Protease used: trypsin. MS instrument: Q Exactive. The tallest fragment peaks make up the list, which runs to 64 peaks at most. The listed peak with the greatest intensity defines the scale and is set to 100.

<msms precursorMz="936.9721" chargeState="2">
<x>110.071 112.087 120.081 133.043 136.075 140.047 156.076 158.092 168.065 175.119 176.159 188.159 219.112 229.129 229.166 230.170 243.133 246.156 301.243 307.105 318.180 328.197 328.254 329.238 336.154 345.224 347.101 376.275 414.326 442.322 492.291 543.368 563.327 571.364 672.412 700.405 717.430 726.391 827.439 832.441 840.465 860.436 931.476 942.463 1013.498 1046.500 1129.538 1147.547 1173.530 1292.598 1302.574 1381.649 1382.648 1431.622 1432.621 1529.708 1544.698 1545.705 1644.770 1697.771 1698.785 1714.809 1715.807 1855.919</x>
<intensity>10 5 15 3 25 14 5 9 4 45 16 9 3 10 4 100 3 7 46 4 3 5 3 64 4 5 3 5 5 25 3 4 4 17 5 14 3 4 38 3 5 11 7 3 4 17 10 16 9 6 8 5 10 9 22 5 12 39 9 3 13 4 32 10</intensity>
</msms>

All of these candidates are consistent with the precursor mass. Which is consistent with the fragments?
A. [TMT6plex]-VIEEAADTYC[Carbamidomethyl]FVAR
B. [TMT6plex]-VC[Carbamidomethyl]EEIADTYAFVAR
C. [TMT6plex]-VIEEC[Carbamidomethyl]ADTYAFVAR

Answer: C ([TMT6plex]-VIEEC[Carbamidomethyl]ADTYAFVAR). b and y ion matches: 13 for A, 16 for B and 22 for C.

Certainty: near certain
Marked peaks: 112.087 R-NH3 immonium, 120.081 F immonium, 133.043 C(cam) immonium, 136.075 Y immonium, 158.092 y1-NH3, 175.119 y1, 219.112 internal AF, 229.129 y2-NH3, 230.170 cleaved tag, 243.133 internal IE, 246.156 y2, 301.243 a1, 318.180 internal AFV, 328.197 y3-NH3, 329.238 b1, 336.154 internal TYA, 345.224 y3, 347.101 internal C[Carbamidomethyl]AD, 414.326 a2, 442.322 b2, 492.291 y4, 543.368 a3, 563.327 y5, 571.364 b3, 672.412 a4, 700.405 b4, 726.391 y6, 827.439 y7, 832.441 a5, 860.436 b5, 931.476 b6, 942.463 y8, 1013.498 y9, 1046.500 b7, 1129.538 b8-H2O, 1147.547 b8, 1173.530 y10, 1292.598 b9-H2O, 1302.574 y11, 1381.649 b10, 1431.622 y12, 1544.698 y13